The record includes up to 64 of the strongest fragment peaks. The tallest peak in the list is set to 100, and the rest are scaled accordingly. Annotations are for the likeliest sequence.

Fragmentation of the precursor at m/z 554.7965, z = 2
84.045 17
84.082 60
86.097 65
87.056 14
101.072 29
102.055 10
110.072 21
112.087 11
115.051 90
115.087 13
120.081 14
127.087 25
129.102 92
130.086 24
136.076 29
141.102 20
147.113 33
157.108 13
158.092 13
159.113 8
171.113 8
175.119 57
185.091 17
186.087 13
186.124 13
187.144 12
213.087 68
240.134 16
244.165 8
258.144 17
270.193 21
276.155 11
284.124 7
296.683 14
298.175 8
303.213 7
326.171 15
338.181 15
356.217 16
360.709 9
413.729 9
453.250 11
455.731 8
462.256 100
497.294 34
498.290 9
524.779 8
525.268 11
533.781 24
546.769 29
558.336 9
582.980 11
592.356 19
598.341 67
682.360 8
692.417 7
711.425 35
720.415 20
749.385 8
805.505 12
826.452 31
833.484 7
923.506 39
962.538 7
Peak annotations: y1 +R = 175.119 | y2 +K = 303.213 | y4 +GH = 497.294 | y5 +T = 598.341 | y6 +I = 711.425 | y6++ = 356.217 | y7 +D = 826.452 | y7++ = 413.729 | y8 +P = 923.506 | y8++ = 462.256 | b1 +(+43.01)-A = 115.051 | b2 +A = 186.087 | y1-H2O = 157.108 | y8-H2O++ = 453.250 | a1 = 87.056 | a2 = 158.092 | internal PD-CO = 185.091 | internal PD = 213.087 | internal APD = 284.124 | internal PDI = 326.171 | Imm-K-NH3 = 84.082 | Imm-L/I = 86.097 | Imm-H = 110.072 | Imm-R-NH3 = 112.087
Candidate peptides: {"(+43.01)-AAPDITGHKR": "99%"}
Mods: carbamylation on the N-terminus
Calculated mass: 1107.5785 Da
Matched intensity: 55%
Protein match: Neuroplastin (NPTN, Q9Y639)
Neutral mass: 1107.578 Da

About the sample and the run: Taxon: Homo sapiens. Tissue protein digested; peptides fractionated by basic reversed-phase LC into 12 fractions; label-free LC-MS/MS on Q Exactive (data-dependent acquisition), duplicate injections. Recorded for this sample: material: lung tissue; clinical group: lung squamous cell carcinoma tumor; method: label-free LC-MS/MS, Q Exactive, basic reversed-phase fractionation; fraction: bRPLC fraction 03. The digesting enzyme was trypsin. Fragmentation used: HCD.